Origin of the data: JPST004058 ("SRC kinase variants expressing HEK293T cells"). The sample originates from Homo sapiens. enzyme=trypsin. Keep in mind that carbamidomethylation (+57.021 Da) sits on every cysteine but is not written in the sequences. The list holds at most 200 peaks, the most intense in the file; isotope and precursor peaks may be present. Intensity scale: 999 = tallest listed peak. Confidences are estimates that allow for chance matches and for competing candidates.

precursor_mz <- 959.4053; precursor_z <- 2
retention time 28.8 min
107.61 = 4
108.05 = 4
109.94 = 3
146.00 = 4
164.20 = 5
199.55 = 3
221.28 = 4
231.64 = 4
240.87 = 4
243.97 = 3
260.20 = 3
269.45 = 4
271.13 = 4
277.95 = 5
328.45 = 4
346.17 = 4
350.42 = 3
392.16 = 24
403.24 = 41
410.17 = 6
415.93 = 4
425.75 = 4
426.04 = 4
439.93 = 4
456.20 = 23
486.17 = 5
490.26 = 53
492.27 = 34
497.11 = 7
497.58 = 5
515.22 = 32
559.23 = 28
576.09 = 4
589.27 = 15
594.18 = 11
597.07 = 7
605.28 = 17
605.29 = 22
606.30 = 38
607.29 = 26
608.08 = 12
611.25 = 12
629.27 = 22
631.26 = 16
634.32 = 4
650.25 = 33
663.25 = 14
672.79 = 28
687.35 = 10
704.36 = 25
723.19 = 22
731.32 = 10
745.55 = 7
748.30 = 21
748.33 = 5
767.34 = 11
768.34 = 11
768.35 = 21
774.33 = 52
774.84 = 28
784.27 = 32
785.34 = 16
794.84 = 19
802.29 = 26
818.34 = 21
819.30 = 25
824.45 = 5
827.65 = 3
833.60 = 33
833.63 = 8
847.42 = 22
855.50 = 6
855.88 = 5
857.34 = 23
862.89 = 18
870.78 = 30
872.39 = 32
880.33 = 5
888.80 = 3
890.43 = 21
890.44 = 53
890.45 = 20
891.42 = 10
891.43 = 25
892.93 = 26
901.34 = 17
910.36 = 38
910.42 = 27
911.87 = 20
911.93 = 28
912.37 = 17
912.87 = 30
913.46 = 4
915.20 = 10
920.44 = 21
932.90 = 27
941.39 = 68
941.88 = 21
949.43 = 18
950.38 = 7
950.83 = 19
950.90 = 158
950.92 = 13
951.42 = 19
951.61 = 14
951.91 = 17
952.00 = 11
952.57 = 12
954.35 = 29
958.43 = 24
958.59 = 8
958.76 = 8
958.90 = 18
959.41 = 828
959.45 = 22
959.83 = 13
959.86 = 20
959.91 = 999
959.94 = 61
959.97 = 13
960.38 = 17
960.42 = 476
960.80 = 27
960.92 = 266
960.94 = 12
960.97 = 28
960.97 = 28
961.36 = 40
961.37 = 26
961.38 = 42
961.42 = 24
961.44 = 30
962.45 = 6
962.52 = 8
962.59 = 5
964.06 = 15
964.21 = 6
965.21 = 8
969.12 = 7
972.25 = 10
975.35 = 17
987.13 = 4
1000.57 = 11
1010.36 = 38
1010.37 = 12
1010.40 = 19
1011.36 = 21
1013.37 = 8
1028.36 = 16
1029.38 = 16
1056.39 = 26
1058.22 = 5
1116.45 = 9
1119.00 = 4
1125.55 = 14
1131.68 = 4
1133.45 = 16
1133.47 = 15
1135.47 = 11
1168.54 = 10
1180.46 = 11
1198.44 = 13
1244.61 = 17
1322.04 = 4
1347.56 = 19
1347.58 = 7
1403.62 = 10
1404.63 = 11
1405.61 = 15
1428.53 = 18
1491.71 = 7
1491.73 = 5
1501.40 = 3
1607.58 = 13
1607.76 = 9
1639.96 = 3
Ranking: {"EPGSGSGGGVY[+79.9663]WVDSQQK": 0.90}
PTMs: phosphorylation on Y11
Elemental formula: C79H117N22O32P
Calculated mass: 1916.7942 Da
Mass error: +1.0 ppm
Share of listed intensity explained: 26%
Backbone bonds with an ion: 8 of 17
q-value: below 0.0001
Protein match: Exosome complex component RRP40 (EXOSC3, Q9NQT5)
Position in protein: 90-107
Species: Homo sapiens
Neutral mass: 1916.796 Da
Order taken from the database: E1-S4, G5-S6, G7-V10, Q16-K18
Assignments: y3 at 403.24; b5-H2O at 410.17; y4 at 490.26; b6 at 515.22; y5 at 605.29; b8-H2O at 611.25; y6 at 704.36; b10-H2O at 767.34; y14^2 at 774.33; b10 at 785.34; y7 at 890.44; parent-H3PO4^2 at 910.42; parent-H2O^2 at 950.38; parent-NH3^2 at 950.90; parent^2 at 959.41; b11-H2O at 1010.37; b11 at 1028.36; y8-NH3 at 1116.45; y8 at 1133.47; y12 at 1403.62; y12+i at 1404.63; b14 at 1428.53